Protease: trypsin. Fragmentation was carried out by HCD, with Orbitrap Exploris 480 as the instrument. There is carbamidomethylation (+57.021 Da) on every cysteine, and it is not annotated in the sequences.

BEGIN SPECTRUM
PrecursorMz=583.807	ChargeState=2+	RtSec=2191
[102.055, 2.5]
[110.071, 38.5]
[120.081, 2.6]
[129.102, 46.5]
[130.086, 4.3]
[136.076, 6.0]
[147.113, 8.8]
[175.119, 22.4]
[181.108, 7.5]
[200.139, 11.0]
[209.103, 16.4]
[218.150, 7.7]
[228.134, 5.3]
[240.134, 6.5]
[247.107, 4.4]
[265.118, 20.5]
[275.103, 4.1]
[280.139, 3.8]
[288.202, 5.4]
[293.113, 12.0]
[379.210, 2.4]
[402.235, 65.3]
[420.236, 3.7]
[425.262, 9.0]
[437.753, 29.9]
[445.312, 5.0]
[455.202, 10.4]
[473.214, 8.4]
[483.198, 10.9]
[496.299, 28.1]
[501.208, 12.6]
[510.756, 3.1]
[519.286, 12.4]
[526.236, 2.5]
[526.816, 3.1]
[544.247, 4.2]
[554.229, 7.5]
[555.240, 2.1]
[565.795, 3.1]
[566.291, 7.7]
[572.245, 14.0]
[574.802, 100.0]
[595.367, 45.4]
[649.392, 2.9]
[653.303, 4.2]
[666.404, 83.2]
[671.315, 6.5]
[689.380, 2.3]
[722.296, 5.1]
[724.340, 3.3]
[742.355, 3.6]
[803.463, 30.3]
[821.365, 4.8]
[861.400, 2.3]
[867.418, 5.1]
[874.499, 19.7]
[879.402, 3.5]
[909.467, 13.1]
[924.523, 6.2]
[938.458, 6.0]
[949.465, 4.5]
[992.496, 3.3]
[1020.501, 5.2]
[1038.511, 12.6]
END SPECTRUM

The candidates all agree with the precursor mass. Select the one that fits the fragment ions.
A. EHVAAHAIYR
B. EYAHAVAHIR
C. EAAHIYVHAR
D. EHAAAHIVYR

Candidate B. Ion matches (b and y): 3 for A, 18 for B, 3 for C and 3 for D.

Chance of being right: 99%
Assignments: 175.119 (y1), 288.202 (y2), 425.262 (y3), 496.299 (y4), 595.367 (y5), 666.404 (y6), 803.463 (y7), 402.235 (y7++), 874.499 (y8), 437.753 (y8++), 519.286 (y9++), 293.113 (b2), 501.208 (b4), 572.245 (b5), 671.315 (b6), 742.355 (b7), 879.402 (b8), 992.496 (b9), 275.103 (b2-H2O), 483.198 (b4-H2O), 554.229 (b5-H2O), 653.303 (b6-H2O), 724.340 (b7-H2O), 861.400 (b8-H2O), 102.055 (a1), 265.118 (a2), 473.214 (a4), 544.247 (a5), 574.802 (parent-H2O++), 181.108 (internal AH-CO), 209.103 (internal AH), 280.139 (internal AHA), 379.210 (internal AHAV), 110.071 (Imm-H), 136.076 (Imm-Y)